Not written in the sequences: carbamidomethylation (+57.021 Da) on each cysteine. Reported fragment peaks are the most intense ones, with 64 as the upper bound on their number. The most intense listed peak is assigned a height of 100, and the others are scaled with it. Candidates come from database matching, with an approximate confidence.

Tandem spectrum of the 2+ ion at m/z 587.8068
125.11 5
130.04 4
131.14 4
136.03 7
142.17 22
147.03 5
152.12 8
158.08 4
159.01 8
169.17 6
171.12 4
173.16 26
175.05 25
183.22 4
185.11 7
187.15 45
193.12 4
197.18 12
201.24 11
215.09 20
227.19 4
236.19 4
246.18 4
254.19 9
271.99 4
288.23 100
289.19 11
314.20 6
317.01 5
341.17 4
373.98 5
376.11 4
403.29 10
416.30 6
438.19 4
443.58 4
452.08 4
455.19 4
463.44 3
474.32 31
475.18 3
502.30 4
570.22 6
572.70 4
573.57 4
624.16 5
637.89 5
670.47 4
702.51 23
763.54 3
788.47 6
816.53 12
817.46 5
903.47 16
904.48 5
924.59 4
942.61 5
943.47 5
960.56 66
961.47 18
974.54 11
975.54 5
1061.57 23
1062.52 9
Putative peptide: LTGSNDLADLR
Assignment confidence: 99%
Formula: C48H83N15O19
Precursor error: +0.1 ppm
Intensity explained: 64%
Backbone bonds with an ion: 9 of 10
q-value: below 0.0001
Protein's organism: Mycolicibacterium smegmatis
Residues whose order the peaks leave open: D6-L7
Peaks accounted for:
158.08,y1-NH3
175.05,y1
187.15,a2
197.18,b2-H2O
215.09,b2
254.19,b3-H2O
288.23,y2
341.17,b4-H2O
403.29,y3
455.19,b5-H2O
474.32,y4
475.18,y4 iso1
702.51,y6
816.53,y7
817.46,y7 iso1
903.47,y8
904.48,y8 iso1
942.61,y9-H2O
943.47,y9-NH3
960.56,y9
961.47,y9 iso1
1061.57,y10
1062.52,y10 iso1

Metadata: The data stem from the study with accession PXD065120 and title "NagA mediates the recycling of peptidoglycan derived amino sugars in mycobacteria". Organism of origin: Mycolicibacterium smegmatis. Conditions of this sample: material: whole cells; medium: Middlebrook 7H9; time: mid-exponential phase (OD600 0.8); genotype: wild type. Digestion enzyme: trypsin. Tandem mass spectra were obtained on Orbitrap Fusion. Expect fragment mass errors of up to 0.5 m/z.